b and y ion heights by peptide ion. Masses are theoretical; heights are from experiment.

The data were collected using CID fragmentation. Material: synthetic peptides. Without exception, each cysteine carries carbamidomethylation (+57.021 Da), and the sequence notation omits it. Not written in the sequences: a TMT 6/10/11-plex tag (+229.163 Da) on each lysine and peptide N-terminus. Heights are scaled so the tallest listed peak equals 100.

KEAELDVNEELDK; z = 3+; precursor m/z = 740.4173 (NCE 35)
572.834 <100> = b6++
808.433 <50> = b10++
679.390 <44> = b8++
922.488 <41> = b12++
622.369 <35> = b7++
376.276 <31> = y1
604.387 <24> = y3
458.779 <22> = b4++
491.303 <20> = y2
864.975 <19> = b11++
976.515 <17> = y6
1075.583 <16> = y7
862.472 <12> = y5
515.321 <10> = b5++
733.429 <9> = y4
358.739 <8> = b2++
1144.661 <7> = b6
716.471 <4> = b2
743.911 <4> = b9++
916.550 <4> = b4
1190.610 <4> = y8
1243.730 <4> = b7
394.258 <3> = b3++
1029.635 <3> = b5
587.428 <2> = b1
787.508 <2> = b3
1303.694 <2> = y9
1357.773 <1> = b8
1503.774 <1> = y11

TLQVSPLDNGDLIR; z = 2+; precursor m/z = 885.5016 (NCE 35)
687.378 <100> = y6
1012.542 <85> = y9
758.461 <81> = b5
1083.625 <68> = b8
572.361 <47> = b3
671.429 <40> = b4
1099.574 <28> = y10
401.287 <27> = y3
1369.716 <22> = b11
1198.643 <19> = y11
444.302 <14> = b2
573.336 <14> = y5
968.598 <10> = b7
1439.785 <10> = y13
331.218 <9> = b1
802.405 <9> = y7
1595.884 <8> = b13
1326.701 <6> = y12
855.514 <4> = b6
1482.800 <4> = b12
1197.668 <3> = b9
516.314 <2> = y4
915.489 <2> = y8
288.203 <1> = y2
1254.689 <1> = b10

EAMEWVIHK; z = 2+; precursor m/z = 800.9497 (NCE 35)
975.481 <100> = b6
1088.565 <90> = b7
513.335 <86> = y2
376.276 <82> = y1
626.419 <72> = y3
690.333 <68> = b4
876.412 <63> = b5
911.566 <52> = y5
725.487 <41> = y4
1225.624 <33> = b8
561.290 <26> = b3
1040.609 <26> = y6
1242.687 <26> = y8
359.213 <23> = b1
430.250 <23> = b2
1171.650 <18> = y7
586.328 <6> = y7++
613.315 <6> = b8++
621.847 <5> = y8++
456.287 <1> = y5++